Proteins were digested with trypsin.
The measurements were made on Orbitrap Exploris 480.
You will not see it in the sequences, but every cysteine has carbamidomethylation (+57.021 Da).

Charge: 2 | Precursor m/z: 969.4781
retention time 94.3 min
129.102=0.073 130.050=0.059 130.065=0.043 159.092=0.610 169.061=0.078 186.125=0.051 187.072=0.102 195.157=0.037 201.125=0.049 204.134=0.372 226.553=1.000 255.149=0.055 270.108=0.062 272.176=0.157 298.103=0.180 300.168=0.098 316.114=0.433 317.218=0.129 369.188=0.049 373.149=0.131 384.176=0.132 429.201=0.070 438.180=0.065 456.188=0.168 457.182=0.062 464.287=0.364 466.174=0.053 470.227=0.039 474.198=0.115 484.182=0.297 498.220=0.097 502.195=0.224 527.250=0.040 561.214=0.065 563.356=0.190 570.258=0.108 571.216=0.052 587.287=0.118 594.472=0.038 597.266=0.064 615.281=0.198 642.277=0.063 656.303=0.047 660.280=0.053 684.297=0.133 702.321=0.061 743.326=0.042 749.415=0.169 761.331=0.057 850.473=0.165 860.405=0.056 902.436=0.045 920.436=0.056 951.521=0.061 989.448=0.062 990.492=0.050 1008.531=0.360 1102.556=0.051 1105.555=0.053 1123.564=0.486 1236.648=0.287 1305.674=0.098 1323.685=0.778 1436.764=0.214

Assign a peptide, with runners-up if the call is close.
EGEWLSIDGTTGEVFLGK [confident]

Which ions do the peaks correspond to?
204.134 -> y2 | 317.218 -> y3 | 464.287 -> y4 | 563.356 -> y5 | 749.415 -> y7 | 850.473 -> y8 | 951.521 -> y9 | 1008.531 -> y10 | 1123.564 -> y11 | 1236.648 -> y12 | 1323.685 -> y13 | 1436.764 -> y14 | 187.072 -> b2 | 316.114 -> b3 | 502.195 -> b4 | 615.281 -> b5 | 129.102 -> y1-H2O | 186.125 -> y2-H2O | 1105.555 -> y11-H2O | 1305.674 -> y13-H2O | 169.061 -> b2-H2O | 298.103 -> b3-H2O | 484.182 -> b4-H2O | 597.266 -> b5-H2O | 684.297 -> b6-H2O | 474.198 -> a4 | 587.287 -> a5 | 201.125 -> internal LS | 373.149 -> internal GEW | 159.092 -> imm W